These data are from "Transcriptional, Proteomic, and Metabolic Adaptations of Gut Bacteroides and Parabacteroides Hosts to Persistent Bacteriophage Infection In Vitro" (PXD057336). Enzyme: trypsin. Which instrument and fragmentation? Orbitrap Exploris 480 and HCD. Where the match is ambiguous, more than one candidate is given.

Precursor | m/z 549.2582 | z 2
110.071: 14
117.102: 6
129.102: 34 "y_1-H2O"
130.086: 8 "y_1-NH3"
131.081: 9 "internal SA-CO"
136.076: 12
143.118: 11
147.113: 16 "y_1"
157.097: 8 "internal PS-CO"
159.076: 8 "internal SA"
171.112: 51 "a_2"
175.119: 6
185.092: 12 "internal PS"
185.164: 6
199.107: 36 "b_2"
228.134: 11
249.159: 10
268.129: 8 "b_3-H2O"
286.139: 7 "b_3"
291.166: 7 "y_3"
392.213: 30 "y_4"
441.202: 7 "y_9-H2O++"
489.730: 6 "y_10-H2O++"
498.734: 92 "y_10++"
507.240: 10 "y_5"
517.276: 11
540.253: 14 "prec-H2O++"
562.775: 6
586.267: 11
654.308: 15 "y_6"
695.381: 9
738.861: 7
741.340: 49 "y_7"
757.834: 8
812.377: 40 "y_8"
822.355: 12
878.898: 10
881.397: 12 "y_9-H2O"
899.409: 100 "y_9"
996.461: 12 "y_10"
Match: TPSASFDTGSK [high, 99%]
Modifications: none | Molecular formula: C46H72N12O19 | Calculated mass: 1096.5037 Da | Explained intensity: 80% | Backbone bonds with an ion: 9 of 10 | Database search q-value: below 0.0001